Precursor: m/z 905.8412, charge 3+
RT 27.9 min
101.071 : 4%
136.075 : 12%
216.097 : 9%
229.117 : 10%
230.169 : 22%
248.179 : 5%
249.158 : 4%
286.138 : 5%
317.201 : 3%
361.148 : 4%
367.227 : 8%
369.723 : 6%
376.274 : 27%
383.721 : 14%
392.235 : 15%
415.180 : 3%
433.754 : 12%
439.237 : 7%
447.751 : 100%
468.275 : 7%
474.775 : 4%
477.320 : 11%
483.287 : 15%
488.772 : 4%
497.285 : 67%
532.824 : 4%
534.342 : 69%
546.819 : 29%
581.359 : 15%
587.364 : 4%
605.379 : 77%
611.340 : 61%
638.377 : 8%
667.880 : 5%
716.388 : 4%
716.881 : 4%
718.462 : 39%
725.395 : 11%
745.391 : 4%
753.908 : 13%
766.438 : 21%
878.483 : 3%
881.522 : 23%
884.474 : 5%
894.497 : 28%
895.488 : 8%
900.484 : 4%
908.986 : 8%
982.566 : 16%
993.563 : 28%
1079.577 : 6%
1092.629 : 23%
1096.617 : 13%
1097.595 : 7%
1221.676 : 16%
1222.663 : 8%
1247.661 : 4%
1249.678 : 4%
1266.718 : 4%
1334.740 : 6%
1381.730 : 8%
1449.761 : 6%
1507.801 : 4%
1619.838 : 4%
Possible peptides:
1) [+229.1629]-HTLGQQVVEIDGLNTYIAGTK[+229.1629] (high, 99%)
Precursor mass error: +0.3 ppm | Matched intensity: 85% | Cleavages seen: 20 of 20 | Protein: N-acetylglucosamine-6-phosphate deacetylase (AMDHD2, F1P5J8) | Organism: Gallus gallus
Peak annotations: b6++ (447.751), y4 (605.379), y3 (534.342), b7++ (497.285), b9++ (611.340), y5 (718.462), b8++ (546.819), b7 (993.563), b6 (894.497), y1 (376.274), b8 (1092.629), y6 (881.522), cleaved tag (230.169), b5 (766.438), b9 (1221.676), y7 (982.566), b3 (581.359), b5++ (383.721), y8 (1096.617), b12++ (753.908), imm. Y (136.075), b11++ (725.395), y2 (477.320), int VE (229.117), int NT (216.097), b4 (638.377), b15-H2O++ (908.986), b1 (367.227), b6-NH3++ (439.237), b2 (468.275), y8-NH3 (1079.577), int IDG (286.138), b10++ (667.880), y4-H2O (587.364), b7-NH3++ (488.772), b11-H2O++ (716.388), b11-NH3++ (716.881), y10 (1266.718), b12-NH3++ (745.391), imm. Q (101.071), int EIDG (415.180)

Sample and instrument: The sample derives from Gallus gallus. Conditions of this sample: strain: specific-pathogen-free chicken; material: bursa of Fabricius; fraction: 5. The digestion used trypsin. How were the spectra acquired? On Q Exactive Plus, using HCD.